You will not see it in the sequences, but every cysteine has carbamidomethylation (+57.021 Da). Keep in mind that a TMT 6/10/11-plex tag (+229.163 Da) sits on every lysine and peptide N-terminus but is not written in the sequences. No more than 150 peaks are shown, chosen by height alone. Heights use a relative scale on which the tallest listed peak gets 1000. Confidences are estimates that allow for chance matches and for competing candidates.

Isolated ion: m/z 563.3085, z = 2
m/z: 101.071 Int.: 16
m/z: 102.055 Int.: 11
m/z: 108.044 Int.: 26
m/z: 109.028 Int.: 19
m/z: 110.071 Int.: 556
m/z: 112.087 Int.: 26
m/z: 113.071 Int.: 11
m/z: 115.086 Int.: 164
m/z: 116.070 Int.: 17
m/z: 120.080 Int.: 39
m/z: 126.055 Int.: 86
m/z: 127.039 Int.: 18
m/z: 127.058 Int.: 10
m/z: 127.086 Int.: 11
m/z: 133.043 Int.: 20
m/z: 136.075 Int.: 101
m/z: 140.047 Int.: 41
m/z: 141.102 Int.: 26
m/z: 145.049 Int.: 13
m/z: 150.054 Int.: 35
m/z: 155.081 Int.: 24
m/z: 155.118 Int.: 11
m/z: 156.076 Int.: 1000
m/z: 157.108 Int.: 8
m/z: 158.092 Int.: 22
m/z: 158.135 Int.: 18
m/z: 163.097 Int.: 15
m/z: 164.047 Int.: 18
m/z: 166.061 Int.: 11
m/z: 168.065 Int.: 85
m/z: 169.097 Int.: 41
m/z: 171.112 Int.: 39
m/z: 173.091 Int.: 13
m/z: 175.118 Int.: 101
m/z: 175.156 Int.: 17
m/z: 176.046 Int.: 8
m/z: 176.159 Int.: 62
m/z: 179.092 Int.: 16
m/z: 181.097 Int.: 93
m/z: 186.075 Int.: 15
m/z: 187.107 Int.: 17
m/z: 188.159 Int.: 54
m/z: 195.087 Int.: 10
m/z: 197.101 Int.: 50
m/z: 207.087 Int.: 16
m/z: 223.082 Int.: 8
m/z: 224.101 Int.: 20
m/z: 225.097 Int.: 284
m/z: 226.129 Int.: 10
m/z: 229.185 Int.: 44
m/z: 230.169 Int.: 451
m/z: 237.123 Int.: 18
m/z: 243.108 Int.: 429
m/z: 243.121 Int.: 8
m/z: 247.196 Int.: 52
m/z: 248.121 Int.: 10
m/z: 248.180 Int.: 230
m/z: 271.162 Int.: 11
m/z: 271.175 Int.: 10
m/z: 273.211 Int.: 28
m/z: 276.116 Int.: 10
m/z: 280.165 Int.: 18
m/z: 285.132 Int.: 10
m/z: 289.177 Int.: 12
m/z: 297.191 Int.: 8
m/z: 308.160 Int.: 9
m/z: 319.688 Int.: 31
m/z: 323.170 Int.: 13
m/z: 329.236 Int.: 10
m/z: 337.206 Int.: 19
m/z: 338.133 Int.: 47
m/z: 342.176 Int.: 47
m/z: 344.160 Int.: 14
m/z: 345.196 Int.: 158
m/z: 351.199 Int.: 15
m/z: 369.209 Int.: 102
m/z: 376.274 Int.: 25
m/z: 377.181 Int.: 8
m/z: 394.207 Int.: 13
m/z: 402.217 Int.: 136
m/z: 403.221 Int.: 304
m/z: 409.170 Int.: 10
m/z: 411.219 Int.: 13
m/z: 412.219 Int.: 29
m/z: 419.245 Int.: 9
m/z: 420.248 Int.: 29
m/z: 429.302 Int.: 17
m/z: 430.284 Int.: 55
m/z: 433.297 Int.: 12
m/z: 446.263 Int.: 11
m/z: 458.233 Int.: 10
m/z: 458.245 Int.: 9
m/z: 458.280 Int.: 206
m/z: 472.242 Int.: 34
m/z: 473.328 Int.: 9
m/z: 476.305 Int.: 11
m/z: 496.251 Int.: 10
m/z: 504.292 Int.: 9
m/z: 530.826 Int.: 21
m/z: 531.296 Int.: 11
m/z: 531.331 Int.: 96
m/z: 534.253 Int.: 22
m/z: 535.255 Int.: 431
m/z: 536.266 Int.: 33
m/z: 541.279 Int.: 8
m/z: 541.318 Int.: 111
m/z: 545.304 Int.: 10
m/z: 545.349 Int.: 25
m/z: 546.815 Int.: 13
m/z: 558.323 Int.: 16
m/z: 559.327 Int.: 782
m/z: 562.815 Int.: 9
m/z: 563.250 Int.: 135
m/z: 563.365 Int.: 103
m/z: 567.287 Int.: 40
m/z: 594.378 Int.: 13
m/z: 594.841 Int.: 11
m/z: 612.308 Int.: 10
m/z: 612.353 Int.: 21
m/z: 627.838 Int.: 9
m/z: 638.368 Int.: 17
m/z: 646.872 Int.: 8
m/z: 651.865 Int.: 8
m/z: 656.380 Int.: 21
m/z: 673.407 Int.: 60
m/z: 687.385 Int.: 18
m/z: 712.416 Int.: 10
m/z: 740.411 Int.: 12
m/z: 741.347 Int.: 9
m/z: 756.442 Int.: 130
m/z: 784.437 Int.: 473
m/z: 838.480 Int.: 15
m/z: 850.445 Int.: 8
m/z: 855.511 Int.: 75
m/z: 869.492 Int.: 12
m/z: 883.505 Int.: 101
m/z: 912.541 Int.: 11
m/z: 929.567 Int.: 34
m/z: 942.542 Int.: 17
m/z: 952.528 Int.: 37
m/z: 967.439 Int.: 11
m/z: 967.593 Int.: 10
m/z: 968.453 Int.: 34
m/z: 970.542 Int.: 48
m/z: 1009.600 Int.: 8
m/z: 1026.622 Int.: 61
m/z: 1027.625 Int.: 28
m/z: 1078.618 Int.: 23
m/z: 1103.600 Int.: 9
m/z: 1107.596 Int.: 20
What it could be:
1) DLTPQVSH (confidence 99%)
Mods: only the fixed ones; Chemical formula: C46[13C]4H81N12[15N]O16; Monoisotopic mass: 1124.6029 Da; Mass error: -0.4 ppm; Intensity explained: 56%; Bond coverage: 7 of 7; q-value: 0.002; Protein: Vinculin (NEMVEDRAFT_v1g245872, A7SKI3); Protein positions: 560-567; Species: Nematostella vectensis; Neutral mass: 1124.602 Da; Specificity: one end was not made by the enzyme
Assigned peaks:
101.071 immonium Q
110.071 immonium H
156.076 y1
169.097 internal VS-H2O
187.107 internal VS
225.097 y2-H2O
230.169 intact tag
243.108 y2
342.176 y3
345.196 b1
412.219 internal PQVS
430.284 a2
458.280 b2
531.331 a3
541.318 b3-H2O
559.327 b3
567.287 y5
638.368 b4-H2O
656.380 b4
756.442 a5
784.437 b5
855.511 a6
883.505 b6
942.542 a7
952.528 b7-H2O
970.542 b7

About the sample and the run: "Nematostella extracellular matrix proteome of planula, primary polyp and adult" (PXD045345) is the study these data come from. The material is from Nematostella vectensis. Protein digestion was performed with trypsin. Spectrometer: Q Exactive.